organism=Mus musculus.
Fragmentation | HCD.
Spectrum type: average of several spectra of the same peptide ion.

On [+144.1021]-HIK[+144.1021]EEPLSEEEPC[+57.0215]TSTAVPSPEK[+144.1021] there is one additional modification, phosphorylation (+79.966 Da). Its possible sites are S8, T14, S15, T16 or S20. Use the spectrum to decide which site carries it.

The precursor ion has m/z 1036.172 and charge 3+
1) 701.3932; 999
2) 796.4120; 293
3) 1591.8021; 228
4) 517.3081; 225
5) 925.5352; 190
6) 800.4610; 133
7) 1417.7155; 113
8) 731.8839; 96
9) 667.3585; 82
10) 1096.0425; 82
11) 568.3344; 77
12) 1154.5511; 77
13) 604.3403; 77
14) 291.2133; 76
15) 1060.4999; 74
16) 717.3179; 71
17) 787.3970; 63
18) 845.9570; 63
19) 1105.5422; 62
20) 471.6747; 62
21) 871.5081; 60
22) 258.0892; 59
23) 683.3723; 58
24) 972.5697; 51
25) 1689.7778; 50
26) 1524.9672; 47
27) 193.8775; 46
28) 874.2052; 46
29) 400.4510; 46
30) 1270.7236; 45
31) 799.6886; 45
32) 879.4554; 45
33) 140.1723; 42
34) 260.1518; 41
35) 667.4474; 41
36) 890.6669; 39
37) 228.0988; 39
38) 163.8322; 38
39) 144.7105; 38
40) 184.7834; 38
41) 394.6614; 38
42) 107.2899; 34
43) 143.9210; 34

It sits on S8: [+144.1021]-HIK[+144.1021]EEPLS[+79.9663]EEEPC[+57.0215]TSTAVPSPEK[+144.1021]. With the modification on S8 there is a fit to y12 at 1417.7155 and b11 at 1689.7778; with it on T14 there is not. y12 at 1417.7155 and b11 at 1689.7778 will fit S8 but will not fit S15. Modification at S8 explains y12 at 1417.7155 and b11 at 1689.7778; modification at T16 does not.

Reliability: very high, 99%
Peaks accounted for:
258.0892 internal PC[+57.0215]
291.2133 y1
517.3081 y3
568.3344 b7^2
604.3403 y4
667.3585 b9-98^2
667.4474 b3
683.3723 y5-18
701.3932 y5
731.8839 b10-98^2
796.4120 b11-98^2
800.4610 y6
871.5081 y7
925.5352 b5
1154.5511 b18-98^2
1417.7155 y12
1591.8021 b11-98
1689.7778 b11